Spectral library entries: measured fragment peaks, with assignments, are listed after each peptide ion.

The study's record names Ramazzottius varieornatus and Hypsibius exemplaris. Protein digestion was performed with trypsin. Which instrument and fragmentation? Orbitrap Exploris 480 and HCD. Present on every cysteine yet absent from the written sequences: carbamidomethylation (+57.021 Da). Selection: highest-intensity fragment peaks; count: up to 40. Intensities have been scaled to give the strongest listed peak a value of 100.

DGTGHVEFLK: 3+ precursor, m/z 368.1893
120.081 [66] (immonium F)
127.050 [25]
129.102 [91] (y1-H2O)
130.086 [70] (y1-NH3)
145.061 [42] (a2)
147.113 [100] (y1)
167.093 [16] (internal GH-CO)
173.056 [22] (b2)
193.061 [21]
195.088 [39] (internal GH)
210.087 [23]
211.072 [14]
229.118 [11] (internal VE)
233.165 [10]
260.197 [35] (y2)
294.156 [11] (internal GHV)
296.135 [17] (internal TGH)
308.165 [11]
314.167 [17]
332.849 [22]
333.179 [14]
336.503 [19]
342.180 [19]
350.507 [41]
356.182 [16]
376.185 [12] (internal VEF)
386.721 [39] (y6²⁺)
391.135 [10]
397.714 [14]
407.267 [39] (y3)
415.233 [80] (y7²⁺)
432.164 [12]
456.752 [10] (y8-H2O²⁺)
465.757 [26] (y8²⁺)
485.260 [25] (y9-H2O²⁺)
494.269 [21] (y9²⁺)
518.298 [14] (y4-H2O)
536.309 [38] (y4)
570.267 [13]
635.375 [50] (y5)
Confidence: secure

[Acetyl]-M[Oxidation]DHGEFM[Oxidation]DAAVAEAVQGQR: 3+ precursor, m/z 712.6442
159.092 [7]
171.112 [6]
173.128 [8]
190.958 [6]
277.154 [52]
305.150 [42]
360.194 [9] (y3)
388.188 [19]
406.200 [25]
457.210 [23]
461.660 [7] (b7²⁺)
475.219 [32]
487.686 [8]
494.323 [7]
519.169 [12] (b8²⁺)
519.662 [8]
554.692 [7] (b9²⁺)
587.322 [15] (y5)
589.306 [13]
646.328 [82]
658.363 [10] (y6)
661.306 [10]
695.338 [8]
704.335 [10]
747.376 [100]
775.269 [9] (b6)
787.411 [19] (y7)
826.398 [8]
858.445 [21] (y8)
933.453 [63]
957.508 [10] (y9)
983.958 [10]
1020.490 [63]
1037.336 [14] (b8)
1103.523 [12]
1109.390 [10]
1121.535 [75]
1179.411 [19] (b10)
1180.393 [8]
1268.602 [11]
Confidence: secure

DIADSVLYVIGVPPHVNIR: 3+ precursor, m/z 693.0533
156.101 [5]
175.120 [4] (y1)
187.109 [5] (internal SV)
201.124 [100] (a2)
229.118 [27] (b2)
243.157 [4]
263.140 [4] (internal YV)
277.154 [7] (internal LY)
284.125 [6] (internal DSV-H2O)
300.154 [7] (b3)
300.192 [5] (internal SVL)
302.135 [5] (internal DSV)
319.691 [4] (y5²⁺)
368.217 [5] (y6²⁺)
373.177 [5]
376.224 [4] (internal VLY)
416.742 [28] (y7²⁺)
433.248 [6] (internal YVIG)
462.781 [4]
468.244 [5]
565.478 [4]
601.283 [5] (b6)
748.393 [5]
832.479 [88] (y7)
834.501 [6]
931.560 [5] (y8)
953.354 [4]
988.569 [33] (y9)
1101.653 [24] (y10)
1200.728 [13] (y11)
Confidence: secure